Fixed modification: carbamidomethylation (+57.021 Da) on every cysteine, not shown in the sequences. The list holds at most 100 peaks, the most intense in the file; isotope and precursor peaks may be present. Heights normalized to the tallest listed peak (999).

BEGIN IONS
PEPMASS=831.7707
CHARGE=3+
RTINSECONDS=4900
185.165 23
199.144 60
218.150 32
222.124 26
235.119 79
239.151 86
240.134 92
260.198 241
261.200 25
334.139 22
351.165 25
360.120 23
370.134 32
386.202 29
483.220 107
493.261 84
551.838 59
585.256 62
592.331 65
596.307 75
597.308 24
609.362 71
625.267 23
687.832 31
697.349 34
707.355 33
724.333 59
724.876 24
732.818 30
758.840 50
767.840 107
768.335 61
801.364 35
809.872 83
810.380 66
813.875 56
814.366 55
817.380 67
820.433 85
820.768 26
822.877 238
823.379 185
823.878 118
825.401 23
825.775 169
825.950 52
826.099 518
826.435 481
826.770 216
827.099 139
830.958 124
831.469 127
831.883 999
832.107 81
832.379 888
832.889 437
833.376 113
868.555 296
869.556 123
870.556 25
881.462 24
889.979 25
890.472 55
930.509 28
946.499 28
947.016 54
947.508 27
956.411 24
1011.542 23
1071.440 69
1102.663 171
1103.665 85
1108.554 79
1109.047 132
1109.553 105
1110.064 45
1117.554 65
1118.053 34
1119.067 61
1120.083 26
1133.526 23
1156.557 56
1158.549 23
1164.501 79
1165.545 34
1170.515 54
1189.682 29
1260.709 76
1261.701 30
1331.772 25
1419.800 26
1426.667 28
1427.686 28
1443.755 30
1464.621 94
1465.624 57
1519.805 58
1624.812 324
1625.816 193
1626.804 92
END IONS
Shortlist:
* QKESELQMTSAASPHPGLLLDLK, 99%
Mass error: -1.7 ppm | Cleavages seen: 9 of 22 | Protein: Zinc finger protein 106 (ZNF106, Q9H2Y7) | Residues: 649-671 | Organism: Homo sapiens | Observed mass: 2492.290 Da | Order not shown by the fragments: Q1-K2, S4-L6, M8-S10, P14-H15, P16-D21, L22-K23
Fragment matches: precursor-17^3 (826.099) | precursor-17^3 iso1 (826.435) | y8 (868.555) | y2 (260.198) | precursor-17^3 iso2 (826.770) | y10 (1102.663) | precursor-18^3 (825.775) | precursor-17^3 iso3 (827.099) | b21-17^2 (1109.047) | y8 iso1 (869.556) | b21-17^2 iso1 (1109.553) | b2-17 (240.134) | b2-18 (239.151) | y10 iso1 (1103.665) | int. PH (235.119) | b21-18^2 (1108.554) | int. PGLLLD (609.362) | b21^2 (1117.554) | b5-17 (585.256) | y21^2 (1119.067) | y10^2 (551.838) | y16^2 (825.950) | b6-18 (697.349) | b21^2 iso1 (1118.053) | y11 (1189.682) | b3 (386.202) | y8 iso2 (870.556) | y2 iso1 (261.200) | y17^2 (889.979) | y13 (1331.772) | y17-17^2 (881.462) | b7-18 (825.401)

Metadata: Taxon: Homo sapiens. Protease used: trypsin. How were the ions fragmented? By HCD.